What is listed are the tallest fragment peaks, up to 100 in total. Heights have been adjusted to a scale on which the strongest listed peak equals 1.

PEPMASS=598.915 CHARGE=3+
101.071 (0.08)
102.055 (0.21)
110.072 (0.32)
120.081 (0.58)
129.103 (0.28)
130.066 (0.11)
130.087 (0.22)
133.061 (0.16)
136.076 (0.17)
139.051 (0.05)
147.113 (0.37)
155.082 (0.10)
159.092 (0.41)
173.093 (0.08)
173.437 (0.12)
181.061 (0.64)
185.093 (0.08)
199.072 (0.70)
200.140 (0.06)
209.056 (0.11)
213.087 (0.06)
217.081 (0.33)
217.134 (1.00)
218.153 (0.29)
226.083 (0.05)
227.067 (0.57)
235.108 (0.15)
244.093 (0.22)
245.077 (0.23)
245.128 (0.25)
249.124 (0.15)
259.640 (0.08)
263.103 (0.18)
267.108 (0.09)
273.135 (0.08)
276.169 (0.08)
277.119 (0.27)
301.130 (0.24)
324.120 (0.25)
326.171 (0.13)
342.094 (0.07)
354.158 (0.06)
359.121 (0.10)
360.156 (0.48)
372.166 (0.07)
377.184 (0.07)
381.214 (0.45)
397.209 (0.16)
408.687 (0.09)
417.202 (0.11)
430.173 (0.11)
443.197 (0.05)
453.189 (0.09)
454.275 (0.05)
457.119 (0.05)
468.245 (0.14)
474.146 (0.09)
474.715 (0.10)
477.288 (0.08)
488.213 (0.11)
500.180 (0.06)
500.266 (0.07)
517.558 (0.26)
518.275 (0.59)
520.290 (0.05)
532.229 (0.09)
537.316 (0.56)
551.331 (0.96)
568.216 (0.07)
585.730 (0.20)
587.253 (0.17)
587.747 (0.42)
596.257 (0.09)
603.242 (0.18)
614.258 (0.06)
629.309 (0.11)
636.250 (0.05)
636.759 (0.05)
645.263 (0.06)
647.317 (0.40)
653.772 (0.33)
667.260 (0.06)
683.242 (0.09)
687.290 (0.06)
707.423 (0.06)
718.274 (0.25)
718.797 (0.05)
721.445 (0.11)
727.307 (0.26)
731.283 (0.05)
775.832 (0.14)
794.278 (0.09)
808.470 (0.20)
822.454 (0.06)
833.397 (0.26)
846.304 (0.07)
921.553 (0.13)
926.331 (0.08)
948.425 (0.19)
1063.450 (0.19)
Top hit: EDPFDQDDWEHYAK, probability 99%
PTMs: none
Theoretical neutral mass: 1793.7169 Da
Explained intensity: 66%
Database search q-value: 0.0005
Precursor neutral mass: 1793.723 Da
Cleavage: one end was not made by the enzyme
Residues the ladder does not order: E1-D2
Assigned peaks:
101.071: imm(Q)
102.055: a1
110.072: imm(H)
120.081: imm(F)
129.103: y1-H2O
130.087: y1-NH3
136.076: imm(Y)
147.113: y1
159.092: imm(W)
185.093: int(DP-CO)
200.140: y2-H2O
213.087: int(DP)
217.081: a2
217.134: int(PF-CO)
218.153: y2
227.067: b2-H2O
235.108: int(YA)
244.093: int(DQ)
245.077: b2
245.128: int(PF)
259.640: y4^2
263.103: int(FD)
267.108: int(EH)
273.135: int(HY-CO)
301.130: int(HY)
324.120: b3-H2O
359.121: int(DQD)
360.156: int(DPF)
372.166: int(HYA)
381.214: y3
408.687: y6-NH3^2
417.202: y6^2
430.173: int(EHY)
453.189: int(WEH)
474.146: int(DQDD)
474.715: y7^2
488.213: int(PFDQ)
500.266: y4-H2O
517.558: y12^3
518.275: y4
532.229: y8^2
568.216: int(DWEH)
587.253: y9-H2O^2
587.747: y9-NH3^2
596.257: y9^2
603.242: int(PFDQD)
629.309: y5-H2O
645.263: y10-NH3^2
647.317: y5
653.772: y10^2
718.274: int(PFDQDD)
718.797: y11-NH3^2
727.307: y11^2
775.832: y12^2
833.397: y6
948.425: y7
1063.450: y8

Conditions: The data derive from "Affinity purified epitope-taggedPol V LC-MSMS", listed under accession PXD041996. Source organism: Arabidopsis thaliana. RNA polymerase V was affinity purified from an Arabidopsis thaliana T87 cell line stably expressing FLAG-tagged NRPE1 and analysed by LC-MS/MS to confirm its subunit composition, supporting a cryo-EM structure of the Pol V elongation complex bound to KTF1. A single run was acquired. Proteins were cut into peptides with trypsin. Fragmentation: HCD; instrument: Q Exactive.